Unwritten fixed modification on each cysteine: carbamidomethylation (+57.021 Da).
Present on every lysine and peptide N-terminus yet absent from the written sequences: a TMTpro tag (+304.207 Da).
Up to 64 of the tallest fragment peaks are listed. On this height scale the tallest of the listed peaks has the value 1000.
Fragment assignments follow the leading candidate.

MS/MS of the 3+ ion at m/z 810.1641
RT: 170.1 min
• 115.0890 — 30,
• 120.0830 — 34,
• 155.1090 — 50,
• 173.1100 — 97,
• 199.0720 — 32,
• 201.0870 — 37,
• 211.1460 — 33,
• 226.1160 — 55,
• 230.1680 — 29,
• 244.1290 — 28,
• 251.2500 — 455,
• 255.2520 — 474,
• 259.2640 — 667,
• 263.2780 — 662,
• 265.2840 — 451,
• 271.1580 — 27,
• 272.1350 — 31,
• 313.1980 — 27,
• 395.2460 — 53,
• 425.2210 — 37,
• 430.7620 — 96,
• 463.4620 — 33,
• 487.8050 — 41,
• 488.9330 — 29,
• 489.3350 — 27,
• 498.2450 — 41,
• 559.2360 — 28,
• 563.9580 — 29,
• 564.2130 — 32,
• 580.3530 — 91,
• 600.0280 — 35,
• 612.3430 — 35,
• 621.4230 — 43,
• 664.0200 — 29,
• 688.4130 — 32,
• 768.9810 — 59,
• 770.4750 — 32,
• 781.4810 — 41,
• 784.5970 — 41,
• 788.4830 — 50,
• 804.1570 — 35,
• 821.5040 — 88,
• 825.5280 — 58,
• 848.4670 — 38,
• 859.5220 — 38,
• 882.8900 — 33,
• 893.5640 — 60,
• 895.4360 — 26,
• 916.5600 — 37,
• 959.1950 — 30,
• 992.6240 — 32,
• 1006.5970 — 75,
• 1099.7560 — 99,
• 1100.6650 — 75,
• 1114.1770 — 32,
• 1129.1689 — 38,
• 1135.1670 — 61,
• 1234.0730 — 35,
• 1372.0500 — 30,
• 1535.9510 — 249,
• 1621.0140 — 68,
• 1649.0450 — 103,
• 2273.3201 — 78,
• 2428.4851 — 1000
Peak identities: 580.3530 = y2, 893.5640 = y5, 992.6240 = y6, 1535.9510 = b8, 1649.0450 = b9, 487.8050 = y6-H2O++, 859.5220 = b10-H2O++, 916.5600 = b11-NH3++, 1621.0140 = a9, 804.1570 = prec-H2O+++, 2428.4851 = prec
First choice: LKELESQVLSLEK (90%)
Chemical formula: C91[13C]21H193N19[15N]6O32 | Precursor mass error: -2.7 ppm | Bonds covered: 4 of 12 | Precursor neutral mass: 2427.470 Da | Residues the ladder does not order: L1-Q7, S10-L11, E12-K13
Probably co-isolated: ALVAEALQVPQLAAEAVK [z=3] - 489.3350 = b2, 621.4230 = y3, 788.4830 = b5, 821.5040 = y5, 1100.6650 = b8

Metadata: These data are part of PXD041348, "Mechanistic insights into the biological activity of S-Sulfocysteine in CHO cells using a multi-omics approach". Organism of origin: Cricetulus griseus. Sample conditions: run type: fraction series; strain: CHO-K1 GS; material: cells; extract: tryptic peptides, high pH reversed-phase fraction; fraction: fraction 3. Cleavage enzyme: trypsin. The spectra were recorded on timsTOF Pro.